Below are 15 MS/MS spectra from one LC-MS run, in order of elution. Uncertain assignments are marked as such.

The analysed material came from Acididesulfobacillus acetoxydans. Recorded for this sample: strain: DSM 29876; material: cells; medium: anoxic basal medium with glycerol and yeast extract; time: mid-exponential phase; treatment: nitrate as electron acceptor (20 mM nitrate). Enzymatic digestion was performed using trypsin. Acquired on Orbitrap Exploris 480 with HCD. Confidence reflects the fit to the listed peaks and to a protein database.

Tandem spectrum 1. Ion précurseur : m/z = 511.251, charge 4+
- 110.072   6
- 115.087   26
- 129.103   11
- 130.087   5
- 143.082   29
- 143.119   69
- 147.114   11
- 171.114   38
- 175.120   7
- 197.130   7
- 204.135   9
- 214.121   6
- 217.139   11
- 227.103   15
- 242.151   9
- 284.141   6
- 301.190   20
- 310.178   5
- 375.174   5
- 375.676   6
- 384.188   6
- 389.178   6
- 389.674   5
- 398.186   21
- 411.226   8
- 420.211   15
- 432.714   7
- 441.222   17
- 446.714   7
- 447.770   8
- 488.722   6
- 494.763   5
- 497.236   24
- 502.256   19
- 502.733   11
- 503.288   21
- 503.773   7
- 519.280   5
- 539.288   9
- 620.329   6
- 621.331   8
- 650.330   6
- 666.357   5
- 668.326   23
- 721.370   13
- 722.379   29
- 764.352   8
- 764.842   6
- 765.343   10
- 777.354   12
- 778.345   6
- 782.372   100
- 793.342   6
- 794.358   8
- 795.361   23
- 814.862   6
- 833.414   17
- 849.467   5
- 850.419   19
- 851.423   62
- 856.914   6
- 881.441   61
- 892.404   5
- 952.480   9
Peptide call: ITDGGGGGRPDMAQAGGKDPGK 60%
Matched peaks: 129.103 (y1-H2O), 130.087 (y1-NH3), 147.114 (y1), 197.130 (b2-H2O), 204.135 (y2), 301.190 (y3), 850.419 (b10-H2O), 856.914 (y19^2)
Likely co-fragmented peptide: AVETTVTDGK, charge 2, m/z 510.77; its peaks: 171.114 (b2), 420.211 (y4), 519.280 (y5), 620.329 (y6), 721.370 (y7)

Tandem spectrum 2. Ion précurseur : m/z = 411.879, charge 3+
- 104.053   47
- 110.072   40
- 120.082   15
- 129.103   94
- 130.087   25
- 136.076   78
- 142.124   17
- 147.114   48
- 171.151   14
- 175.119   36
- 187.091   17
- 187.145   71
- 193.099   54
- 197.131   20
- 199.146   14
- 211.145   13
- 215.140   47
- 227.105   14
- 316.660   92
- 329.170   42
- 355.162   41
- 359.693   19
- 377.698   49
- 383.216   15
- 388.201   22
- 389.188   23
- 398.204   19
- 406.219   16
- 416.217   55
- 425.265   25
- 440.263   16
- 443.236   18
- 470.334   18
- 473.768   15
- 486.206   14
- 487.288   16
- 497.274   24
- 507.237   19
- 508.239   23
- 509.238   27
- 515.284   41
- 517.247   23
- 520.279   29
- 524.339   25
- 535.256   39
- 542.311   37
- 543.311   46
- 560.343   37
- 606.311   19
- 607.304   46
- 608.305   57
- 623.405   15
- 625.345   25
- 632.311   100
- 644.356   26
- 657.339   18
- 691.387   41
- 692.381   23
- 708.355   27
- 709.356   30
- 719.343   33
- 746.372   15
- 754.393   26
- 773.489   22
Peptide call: DKTAVSPEQMK 99%
Modified residues: none; Bonds covered: 6 of 10; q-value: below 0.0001
Matched peaks: 104.053 (immonium M), 129.103 (y1-H2O), 130.087 (y1-NH3), 147.114 (y1), 227.105 (b2-NH3), 316.660 (y5^2), 355.162 (int. PEQ), 388.201 (y3-H2O), 389.188 (y3-NH3), 398.204 (b4-H2O), 406.219 (y3), 416.217 (b4), 486.206 (int. PEQM), 487.288 (a5), 497.274 (b5-H2O), 515.284 (b5), 517.247 (y4-H2O), 535.256 (y4), 632.311 (y5), 719.343 (y6)
Likely co-fragmented peptide: GYVYPHHHAR, charge 3, m/z 412.87; its peaks: 175.119 (y1), 383.216 (y3), 520.279 (y4), 657.339 (y5), 754.393 (y6)

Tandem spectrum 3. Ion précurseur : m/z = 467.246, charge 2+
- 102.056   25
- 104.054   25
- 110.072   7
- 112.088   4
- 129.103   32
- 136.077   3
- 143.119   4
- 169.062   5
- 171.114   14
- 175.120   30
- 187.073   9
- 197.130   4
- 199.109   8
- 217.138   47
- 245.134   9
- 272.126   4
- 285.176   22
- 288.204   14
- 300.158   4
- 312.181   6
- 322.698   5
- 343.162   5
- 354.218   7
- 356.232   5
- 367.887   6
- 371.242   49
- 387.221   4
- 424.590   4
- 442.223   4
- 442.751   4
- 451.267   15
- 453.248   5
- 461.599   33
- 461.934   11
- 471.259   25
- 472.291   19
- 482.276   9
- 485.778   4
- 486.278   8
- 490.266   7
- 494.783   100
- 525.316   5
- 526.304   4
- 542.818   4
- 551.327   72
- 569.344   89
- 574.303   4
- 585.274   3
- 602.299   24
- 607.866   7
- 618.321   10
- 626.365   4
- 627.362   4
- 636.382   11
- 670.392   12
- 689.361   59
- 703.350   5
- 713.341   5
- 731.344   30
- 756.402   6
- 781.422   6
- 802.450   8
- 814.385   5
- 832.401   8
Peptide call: MIAQSDLR 99%
Modified residues: none; Bonds covered: 6 of 7; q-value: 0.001
Matched peaks: 104.054 (immonium M), 112.088 (immonium R-NH3), 175.120 (y1), 217.138 (a2), 245.134 (b2), 288.204 (y2), 490.266 (y4), 618.321 (y5), 689.361 (y6), 802.450 (y7)
Likely co-fragmented peptide: KAGVDMETPTPVR, charge 3, m/z 467.58; its peaks: 356.232 (b4), 371.242 (y3), 471.259 (b5), 472.291 (y4), 569.344 (y5), 602.299 (b6), 670.392 (y6), 731.344 (b7)

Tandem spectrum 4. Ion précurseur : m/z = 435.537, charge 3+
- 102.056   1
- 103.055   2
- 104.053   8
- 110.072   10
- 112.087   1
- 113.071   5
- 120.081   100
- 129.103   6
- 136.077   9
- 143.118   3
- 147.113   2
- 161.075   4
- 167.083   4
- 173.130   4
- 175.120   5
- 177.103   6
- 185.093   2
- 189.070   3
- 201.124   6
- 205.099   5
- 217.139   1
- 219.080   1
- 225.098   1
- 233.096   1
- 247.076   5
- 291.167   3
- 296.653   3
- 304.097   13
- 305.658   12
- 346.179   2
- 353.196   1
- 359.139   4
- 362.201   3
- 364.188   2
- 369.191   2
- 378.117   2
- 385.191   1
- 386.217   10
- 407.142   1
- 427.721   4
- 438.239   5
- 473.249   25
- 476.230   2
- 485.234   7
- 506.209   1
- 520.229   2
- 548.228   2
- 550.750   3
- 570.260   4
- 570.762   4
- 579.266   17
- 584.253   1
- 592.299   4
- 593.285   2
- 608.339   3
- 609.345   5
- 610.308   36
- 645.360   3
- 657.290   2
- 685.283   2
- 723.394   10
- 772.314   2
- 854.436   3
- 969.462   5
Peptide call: FGMDMIHSPNR 99%
Modified residues: none; Bonds covered: 9 of 10; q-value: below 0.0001
Matched peaks: 104.053 (immonium M), 110.072 (immonium H), 112.087 (immonium R-NH3), 120.081 (immonium F), 161.075 (int. GM-CO), 167.083 (int. SP-H2O), 175.120 (y1), 177.103 (a2), 185.093 (int. SP), 189.070 (int. GM), 205.099 (b2), 219.080 (int. MD-CO), 225.098 (int. HS), 247.076 (int. MD), 296.653 (y5-H2O^2), 304.097 (int. GMD), 305.658 (y5^2), 353.196 (y6-H2O^2), 362.201 (y6^2), 369.191 (y3-NH3), 378.117 (int. MDM), 386.217 (y3), 427.721 (y7^2), 473.249 (y4), 476.230 (y8-H2O^2), 485.234 (y8^2), 550.750 (y9^2), 570.260 (y10-H2O^2), 570.762 (y10-H2O^2 M+1), 579.266 (y10^2), 592.299 (y5-H2O), 593.285 (y5-NH3), 610.308 (y5), 723.394 (y6), 854.436 (y7), 969.462 (y8)

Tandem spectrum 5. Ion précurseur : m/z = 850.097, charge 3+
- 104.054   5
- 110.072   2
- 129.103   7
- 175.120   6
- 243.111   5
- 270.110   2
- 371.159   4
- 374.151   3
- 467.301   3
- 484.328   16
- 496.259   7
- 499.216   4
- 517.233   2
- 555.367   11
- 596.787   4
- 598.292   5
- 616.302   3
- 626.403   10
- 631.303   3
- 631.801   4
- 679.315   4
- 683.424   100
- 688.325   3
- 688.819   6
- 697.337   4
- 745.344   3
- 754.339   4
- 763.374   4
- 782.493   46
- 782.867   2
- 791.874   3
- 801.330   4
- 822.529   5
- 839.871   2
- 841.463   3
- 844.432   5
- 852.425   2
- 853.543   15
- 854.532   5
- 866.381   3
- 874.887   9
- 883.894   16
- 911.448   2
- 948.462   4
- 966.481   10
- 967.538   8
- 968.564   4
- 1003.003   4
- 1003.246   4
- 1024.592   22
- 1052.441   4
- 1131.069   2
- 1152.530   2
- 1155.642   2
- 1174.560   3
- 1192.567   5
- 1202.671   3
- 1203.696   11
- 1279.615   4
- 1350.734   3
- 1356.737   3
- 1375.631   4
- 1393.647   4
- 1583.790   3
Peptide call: ESATQVVHNPESNMGNAVGAAPVLR 99%
Modified residues: none; Bonds covered: 16 of 24; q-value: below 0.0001
Matched peaks: 104.054 (immonium M), 110.072 (immonium H), 175.120 (y1), 243.111 (int. GNA), 270.110 (b3-H2O), 371.159 (b4-H2O), 374.151 (int. MGNA), 467.301 (y4-NH3), 484.328 (y4), 499.216 (b5-H2O), 517.233 (b5), 555.367 (y5), 596.787 (b11^2), 598.292 (b6-H2O), 616.302 (b6), 626.403 (y6), 631.303 (b12-H2O^2), 631.801 (b12-NH3^2), 683.424 (y7), 688.325 (b13-H2O^2), 688.819 (b13-NH3^2), 697.337 (b13^2), 754.339 (b14-NH3^2), 782.493 (y8), 839.871 (b16-NH3^2), 844.432 (p-NH3^3), 852.425 (b8), 853.543 (y9), 874.887 (b17-H2O^2), 883.894 (b17^2), 948.462 (b9-H2O), 966.481 (b9), 1024.592 (y11), 1131.069 (y22^2), 1155.642 (y12), 1174.560 (b11-H2O), 1192.567 (b11), 1279.615 (b12), 1356.737 (y14), 1375.631 (b13-H2O), 1393.647 (b13)

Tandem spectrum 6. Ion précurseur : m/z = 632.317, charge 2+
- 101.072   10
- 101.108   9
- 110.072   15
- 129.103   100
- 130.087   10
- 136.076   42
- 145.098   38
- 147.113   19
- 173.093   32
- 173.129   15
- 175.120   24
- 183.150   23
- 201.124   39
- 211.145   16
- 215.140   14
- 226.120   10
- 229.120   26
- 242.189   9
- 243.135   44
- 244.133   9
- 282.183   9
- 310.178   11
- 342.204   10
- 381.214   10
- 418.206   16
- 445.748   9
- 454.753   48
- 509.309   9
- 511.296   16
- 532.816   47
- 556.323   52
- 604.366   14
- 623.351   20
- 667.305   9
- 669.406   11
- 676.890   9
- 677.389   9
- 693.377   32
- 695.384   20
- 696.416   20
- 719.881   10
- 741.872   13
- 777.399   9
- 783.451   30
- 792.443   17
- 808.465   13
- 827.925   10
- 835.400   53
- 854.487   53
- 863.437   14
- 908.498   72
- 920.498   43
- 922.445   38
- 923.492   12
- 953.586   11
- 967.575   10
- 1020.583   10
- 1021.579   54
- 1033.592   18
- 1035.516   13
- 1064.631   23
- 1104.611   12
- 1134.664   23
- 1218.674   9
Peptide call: DLLSPAYAEER 99%
Modified residues: none; Bonds covered: 5 of 10; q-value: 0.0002
Matched peaks: 136.076 (immonium Y), 175.120 (y1), 201.124 (a2), 229.120 (b2), 342.204 (b3), 418.206 (y7^2), 667.305 (y5), 835.400 (y7), 1035.516 (y9)
Likely co-fragmented peptide: VTPLANLPAVNR, charge 2, m/z 632.88; its peaks: 556.323 (y5), 669.406 (y6), 783.451 (y7), 854.487 (y8), 967.575 (y9), 1064.631 (y10)

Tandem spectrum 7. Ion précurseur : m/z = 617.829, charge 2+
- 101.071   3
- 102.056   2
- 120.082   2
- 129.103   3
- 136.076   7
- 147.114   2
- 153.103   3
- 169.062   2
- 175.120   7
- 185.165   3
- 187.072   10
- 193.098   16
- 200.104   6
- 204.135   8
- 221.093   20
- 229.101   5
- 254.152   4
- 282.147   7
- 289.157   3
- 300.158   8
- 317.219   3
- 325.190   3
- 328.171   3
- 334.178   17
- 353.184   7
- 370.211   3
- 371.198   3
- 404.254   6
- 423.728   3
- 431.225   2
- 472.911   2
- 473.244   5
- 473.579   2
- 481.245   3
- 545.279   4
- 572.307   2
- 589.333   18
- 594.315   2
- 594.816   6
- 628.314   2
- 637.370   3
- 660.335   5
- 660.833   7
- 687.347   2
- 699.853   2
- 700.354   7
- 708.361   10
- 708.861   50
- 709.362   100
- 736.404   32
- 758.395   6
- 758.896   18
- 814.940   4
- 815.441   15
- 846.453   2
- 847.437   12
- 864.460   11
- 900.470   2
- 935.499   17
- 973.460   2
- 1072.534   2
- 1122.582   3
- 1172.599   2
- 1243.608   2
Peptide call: EGLAQFGQSLGK 99%
Modified residues: none; Bonds covered: 9 of 11; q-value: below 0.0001
Matched peaks: 101.071 (immonium Q), 102.056 (a1), 120.082 (immonium F), 129.103 (y1-H2O), 147.114 (y1), 169.062 (b2-H2O), 187.072 (b2), 204.135 (y2), 282.147 (b3-H2O), 300.158 (b3), 317.219 (y3), 353.184 (b4-H2O), 370.211 (int. GLAQ), 371.198 (b4), 404.254 (y4), 423.728 (y8-H2O^2), 481.245 (b5-H2O), 572.307 (y6-NH3), 589.333 (y6), 628.314 (b6-H2O), 736.404 (y7), 846.453 (y8-H2O), 847.437 (y8-NH3), 864.460 (y8), 935.499 (y9)

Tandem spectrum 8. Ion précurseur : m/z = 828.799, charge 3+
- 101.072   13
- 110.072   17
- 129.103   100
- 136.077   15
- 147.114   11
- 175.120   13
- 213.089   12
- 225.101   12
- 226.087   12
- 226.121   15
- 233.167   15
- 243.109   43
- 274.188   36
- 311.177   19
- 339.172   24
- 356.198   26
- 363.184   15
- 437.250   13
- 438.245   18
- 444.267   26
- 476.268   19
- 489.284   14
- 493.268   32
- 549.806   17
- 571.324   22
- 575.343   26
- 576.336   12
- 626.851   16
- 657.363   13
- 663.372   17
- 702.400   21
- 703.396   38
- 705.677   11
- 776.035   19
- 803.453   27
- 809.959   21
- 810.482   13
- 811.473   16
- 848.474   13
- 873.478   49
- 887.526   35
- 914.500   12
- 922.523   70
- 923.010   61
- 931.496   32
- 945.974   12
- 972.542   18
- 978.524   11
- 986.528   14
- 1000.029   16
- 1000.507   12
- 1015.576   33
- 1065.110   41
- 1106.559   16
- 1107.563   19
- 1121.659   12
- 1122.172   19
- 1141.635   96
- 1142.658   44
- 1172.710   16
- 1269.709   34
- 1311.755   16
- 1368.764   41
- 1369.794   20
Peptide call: QNIVSVPQHIVQPLQTNVTVNR 99%
Modified residues: none; Bonds covered: 13 of 21; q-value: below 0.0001
Matched peaks: 101.072 (a1), 110.072 (immonium H), 175.120 (y1), 225.101 (b2-H2O), 226.087 (b2-NH3), 226.121 (int. PQ), 243.109 (b2), 339.172 (b3-NH3), 356.198 (b3), 363.184 (int. PQH), 437.250 (b4-H2O), 438.245 (b4-NH3), 476.268 (int. PQHI), 489.284 (y4), 493.268 (b9-H2O^2), 549.806 (b10-H2O^2), 571.324 (y10^2), 626.851 (y11-NH3^2), 663.372 (b12-H2O^2), 702.400 (y6), 703.396 (int. PQHIVQ), 803.453 (y7), 809.959 (y14^2), 848.474 (b8-H2O), 922.523 (y16^2), 931.496 (y8), 986.528 (b9-NH3), 1015.576 (y18^2), 1065.110 (y19^2), 1121.659 (y20^2), 1141.635 (y10), 1269.709 (y11), 1368.764 (y12)

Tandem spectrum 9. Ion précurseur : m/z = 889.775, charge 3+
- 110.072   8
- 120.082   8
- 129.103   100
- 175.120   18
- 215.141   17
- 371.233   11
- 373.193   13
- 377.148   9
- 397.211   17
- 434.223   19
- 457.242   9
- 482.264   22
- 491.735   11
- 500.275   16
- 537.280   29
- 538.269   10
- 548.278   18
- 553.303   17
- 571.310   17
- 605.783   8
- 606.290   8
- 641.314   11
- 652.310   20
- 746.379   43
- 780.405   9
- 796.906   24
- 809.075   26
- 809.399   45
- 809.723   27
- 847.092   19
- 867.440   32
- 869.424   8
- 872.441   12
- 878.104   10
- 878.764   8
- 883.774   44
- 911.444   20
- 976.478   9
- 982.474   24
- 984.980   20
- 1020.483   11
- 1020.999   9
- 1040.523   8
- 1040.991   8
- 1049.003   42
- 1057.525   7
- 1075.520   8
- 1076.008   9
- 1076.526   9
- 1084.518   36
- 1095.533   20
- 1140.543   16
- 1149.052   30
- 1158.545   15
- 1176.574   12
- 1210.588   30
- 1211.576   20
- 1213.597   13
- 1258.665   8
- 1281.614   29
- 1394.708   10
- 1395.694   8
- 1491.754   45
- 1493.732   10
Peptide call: ELKEAGAFNDTPLADLDSKDYAQR 99%
Modified residues: none; Bonds covered: 18 of 23; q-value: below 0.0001
Matched peaks: 120.082 (immonium F), 175.120 (y1), 215.141 (a2), 371.233 (b3), 377.148 (int. FND), 397.211 (int. PLAD), 434.223 (y7^2), 482.264 (b4-H2O), 491.735 (y8^2), 500.275 (b4), 537.280 (y4), 538.269 (b10^2), 548.278 (y9^2), 553.303 (b5-H2O), 571.310 (b5), 605.783 (y10^2), 606.290 (y10^2 M+1), 641.314 (y11^2), 652.310 (y5), 746.379 (y13^2), 780.405 (y6), 796.906 (y14^2), 867.440 (y7), 883.774 (p-H2O^3), 911.444 (y16^2), 976.478 (y17-NH3^2), 982.474 (y8), 984.980 (y17^2), 1020.483 (y18^2), 1049.003 (y19^2), 1057.525 (b20-NH3^2), 1075.520 (b10), 1076.008 (y20-NH3^2), 1076.526 (b10 M+1), 1084.518 (y20^2), 1095.533 (y9), 1140.543 (y21-NH3^2), 1149.052 (y21^2), 1158.545 (b11-H2O), 1176.574 (b11), 1210.588 (y10), 1281.614 (y11), 1394.708 (y12), 1491.754 (y13)

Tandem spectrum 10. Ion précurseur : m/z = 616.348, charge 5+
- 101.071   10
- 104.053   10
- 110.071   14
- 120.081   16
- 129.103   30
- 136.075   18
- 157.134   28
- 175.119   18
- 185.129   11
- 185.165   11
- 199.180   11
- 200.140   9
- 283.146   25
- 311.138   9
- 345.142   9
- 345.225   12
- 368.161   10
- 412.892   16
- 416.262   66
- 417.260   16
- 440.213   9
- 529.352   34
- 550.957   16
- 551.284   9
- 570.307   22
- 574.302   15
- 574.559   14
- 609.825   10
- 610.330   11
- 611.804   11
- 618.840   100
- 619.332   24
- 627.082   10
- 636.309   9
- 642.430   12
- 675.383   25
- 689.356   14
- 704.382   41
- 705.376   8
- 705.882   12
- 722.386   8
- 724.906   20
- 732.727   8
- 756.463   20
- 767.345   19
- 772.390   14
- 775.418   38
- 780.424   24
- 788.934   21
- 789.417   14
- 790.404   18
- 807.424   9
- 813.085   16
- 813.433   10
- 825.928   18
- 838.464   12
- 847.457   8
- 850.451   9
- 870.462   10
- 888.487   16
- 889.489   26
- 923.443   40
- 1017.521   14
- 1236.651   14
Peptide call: ALKDGLSQHTSITKEEKENLVNLIAVAR 90%
Modified residues: none; Bonds covered: 8 of 27; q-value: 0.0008
Matched peaks: 101.071 (immonium Q), 110.071 (immonium H), 157.134 (a2), 175.119 (y1), 185.129 (b2), 345.225 (y3), 416.262 (y4), 529.352 (y5), 642.430 (y6), 756.463 (y7), 813.433 (b8), 850.451 (b23^3)
Likely co-fragmented peptide: FYGVMEGQFR, charge 2, m/z 617.29; its peaks: 311.138 (b2), 368.161 (b3), 636.309 (y5), 767.345 (y6), 923.443 (y8)

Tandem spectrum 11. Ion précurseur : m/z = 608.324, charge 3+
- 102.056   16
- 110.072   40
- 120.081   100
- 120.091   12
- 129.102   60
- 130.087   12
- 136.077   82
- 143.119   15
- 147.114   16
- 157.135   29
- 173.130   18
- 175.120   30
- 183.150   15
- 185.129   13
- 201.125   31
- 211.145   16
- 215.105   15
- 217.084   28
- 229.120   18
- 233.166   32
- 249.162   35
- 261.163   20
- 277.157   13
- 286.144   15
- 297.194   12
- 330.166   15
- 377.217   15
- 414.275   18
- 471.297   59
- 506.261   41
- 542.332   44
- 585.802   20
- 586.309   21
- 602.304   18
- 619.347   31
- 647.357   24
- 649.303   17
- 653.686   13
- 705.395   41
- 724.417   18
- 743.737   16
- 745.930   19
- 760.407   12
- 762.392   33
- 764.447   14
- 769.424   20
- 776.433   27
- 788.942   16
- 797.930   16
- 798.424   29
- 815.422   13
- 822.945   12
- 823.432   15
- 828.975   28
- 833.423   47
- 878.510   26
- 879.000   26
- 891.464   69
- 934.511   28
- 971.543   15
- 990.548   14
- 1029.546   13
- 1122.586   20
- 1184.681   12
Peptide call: FGLM[Oxidation]SPLAVDAYAGPGLK 99%
Modified residues: oxidation on M4; Bonds covered: 10 of 17; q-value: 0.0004
Matched peaks: 120.081 (immonium F), 129.102 (y1-H2O), 130.087 (y1-NH3), 136.077 (immonium Y), 147.114 (y1), 286.144 (int. AVD), 414.275 (y4), 471.297 (y5), 542.332 (y6), 649.303 (b6), 705.395 (y7), 762.392 (b7), 769.424 (b8-CH4SO), 776.433 (y8), 815.422 (b8-H2O), 833.423 (b8), 891.464 (y9)
Likely co-fragmented peptide: TDIYLDPLIKPLGVNHKFGAEVLETTR, charge 5, m/z 608.74; its peaks: 175.120 (y1), 217.084 (b2), 330.166 (b3), 377.217 (y3), 506.261 (y4), 619.347 (y5), 1122.586 (y10)

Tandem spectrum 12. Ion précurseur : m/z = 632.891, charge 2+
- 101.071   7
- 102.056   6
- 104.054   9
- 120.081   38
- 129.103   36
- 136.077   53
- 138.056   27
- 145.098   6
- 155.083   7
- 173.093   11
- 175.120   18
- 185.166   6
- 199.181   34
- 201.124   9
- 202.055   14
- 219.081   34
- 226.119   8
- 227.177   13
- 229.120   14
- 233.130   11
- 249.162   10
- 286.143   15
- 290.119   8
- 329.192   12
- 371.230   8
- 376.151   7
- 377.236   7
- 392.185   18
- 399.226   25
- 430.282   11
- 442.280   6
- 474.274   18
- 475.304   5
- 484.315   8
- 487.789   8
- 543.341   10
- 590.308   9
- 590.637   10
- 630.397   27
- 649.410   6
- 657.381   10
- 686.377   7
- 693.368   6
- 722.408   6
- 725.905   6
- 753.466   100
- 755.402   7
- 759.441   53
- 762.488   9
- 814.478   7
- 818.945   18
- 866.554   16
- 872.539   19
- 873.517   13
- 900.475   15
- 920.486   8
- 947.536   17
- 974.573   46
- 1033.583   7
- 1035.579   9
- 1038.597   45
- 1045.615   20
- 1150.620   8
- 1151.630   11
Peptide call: LLGDLPLTLPGR 99%
Modified residues: none; Bonds covered: 6 of 11; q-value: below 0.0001
Matched peaks: 175.120 (y1), 199.181 (a2), 227.177 (b2), 286.143 (int. LGD), 329.192 (y3), 371.230 (a4), 377.236 (y7^2), 399.226 (b4), 442.280 (y4), 753.466 (y7), 866.554 (y8), 1038.597 (y10)
Likely co-fragmented peptide: AM[Oxidation]APDLTLFIR, charge 2, m/z 632.35; its peaks: 219.081 (b2), 290.119 (b3), 649.410 (y5), 762.488 (y6), 974.573 (y8), 1045.615 (y9)

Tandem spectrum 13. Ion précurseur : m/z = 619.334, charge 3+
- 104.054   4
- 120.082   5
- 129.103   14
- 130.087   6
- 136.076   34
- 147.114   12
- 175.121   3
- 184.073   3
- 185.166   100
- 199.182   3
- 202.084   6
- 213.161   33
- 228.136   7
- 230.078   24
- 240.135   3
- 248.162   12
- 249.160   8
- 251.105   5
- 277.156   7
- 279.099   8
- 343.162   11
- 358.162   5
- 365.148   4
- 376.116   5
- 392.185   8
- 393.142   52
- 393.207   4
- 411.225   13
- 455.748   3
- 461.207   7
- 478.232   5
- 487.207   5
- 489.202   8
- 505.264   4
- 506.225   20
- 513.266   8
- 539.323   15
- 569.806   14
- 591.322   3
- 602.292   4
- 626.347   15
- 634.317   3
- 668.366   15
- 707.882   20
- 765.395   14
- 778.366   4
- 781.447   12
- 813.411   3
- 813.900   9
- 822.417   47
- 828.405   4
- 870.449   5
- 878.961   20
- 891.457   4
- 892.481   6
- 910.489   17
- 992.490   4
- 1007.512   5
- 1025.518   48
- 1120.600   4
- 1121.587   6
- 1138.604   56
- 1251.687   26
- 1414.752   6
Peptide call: VLNDYLLDELEKYTK 99%
Modified residues: none; Bonds covered: 14 of 14; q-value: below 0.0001
Matched peaks: 129.103 (y1-H2O), 130.087 (y1-NH3), 136.076 (immonium Y), 147.114 (y1), 185.166 (a2), 202.084 (int. ND-CO), 213.161 (b2), 228.136 (int. LN), 230.078 (int. ND), 248.162 (y2), 249.160 (int. YL-CO), 251.105 (int. DY-CO), 277.156 (int. YL), 279.099 (int. DY), 343.162 (int. LND), 358.162 (int. LDE), 392.185 (int. DYL), 393.142 (int. NDY), 411.225 (y3), 455.748 (y7^2), 487.207 (int. DELE), 505.264 (int. DYLL), 506.225 (int. LNDY), 513.266 (y8^2), 539.323 (y4), 569.806 (y9^2), 626.347 (y10^2), 668.366 (y5), 707.882 (y11^2), 765.395 (y12^2), 781.447 (y6), 813.411 (y13-H2O^2), 813.900 (y13-NH3^2), 822.417 (y13^2), 870.449 (y14-NH3^2), 878.961 (y14^2), 892.481 (y7-H2O), 910.489 (y7), 1007.512 (y8-H2O), 1025.518 (y8), 1120.600 (y9-H2O), 1121.587 (y9-NH3), 1138.604 (y9), 1251.687 (y10), 1414.752 (y11)

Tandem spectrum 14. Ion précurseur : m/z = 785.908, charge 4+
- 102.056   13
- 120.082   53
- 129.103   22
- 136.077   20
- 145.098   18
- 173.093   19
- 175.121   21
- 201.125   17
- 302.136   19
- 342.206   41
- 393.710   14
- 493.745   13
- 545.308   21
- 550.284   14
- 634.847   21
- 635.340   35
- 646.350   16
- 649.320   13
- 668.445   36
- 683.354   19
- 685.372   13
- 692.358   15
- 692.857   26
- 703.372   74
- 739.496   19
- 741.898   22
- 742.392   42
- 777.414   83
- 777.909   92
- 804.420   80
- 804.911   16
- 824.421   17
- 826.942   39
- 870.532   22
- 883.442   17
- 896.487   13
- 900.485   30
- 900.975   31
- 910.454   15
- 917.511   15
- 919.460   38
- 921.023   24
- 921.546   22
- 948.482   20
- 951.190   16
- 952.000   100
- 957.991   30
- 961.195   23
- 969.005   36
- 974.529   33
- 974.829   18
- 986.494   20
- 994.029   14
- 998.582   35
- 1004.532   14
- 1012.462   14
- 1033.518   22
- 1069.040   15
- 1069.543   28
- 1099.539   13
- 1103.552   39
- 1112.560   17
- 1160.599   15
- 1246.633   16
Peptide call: TAEVELDEAHRLIMTQVEASLTGTGLEAR 90%
Modified residues: none; Bonds covered: 13 of 28; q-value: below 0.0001
Matched peaks: 102.056 (immonium E), 145.098 (a2), 173.093 (b2), 175.121 (y1), 302.136 (b3), 342.206 (int. VEL), 393.710 (y8-H2O^2), 545.308 (y5), 646.350 (y6), 685.372 (y7-H2O), 703.372 (y7), 804.420 (y8), 804.911 (b14^2), 900.485 (y9-NH3), 910.454 (b16-H2O^2), 917.511 (y9), 919.460 (b16^2), 969.005 (b17^2), 1004.532 (y10), 1033.518 (b18^2), 1069.040 (b19^2), 1069.543 (b19^2 M+1), 1103.552 (b20-H2O^2), 1112.560 (b20^2), 1160.599 (b21-NH3^2)

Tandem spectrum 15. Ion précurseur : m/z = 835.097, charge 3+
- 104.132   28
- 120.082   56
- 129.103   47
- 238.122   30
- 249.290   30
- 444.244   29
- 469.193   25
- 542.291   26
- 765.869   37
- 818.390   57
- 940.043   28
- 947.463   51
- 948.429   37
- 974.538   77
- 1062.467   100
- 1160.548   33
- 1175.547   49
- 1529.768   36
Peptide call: TDKVGFIGGVPGTVIDEFEYGFR 60%
Matched peaks: 120.082 (immonium F), 818.390 (y6), 974.538 (b10), 1062.467 (y8), 1175.547 (y9)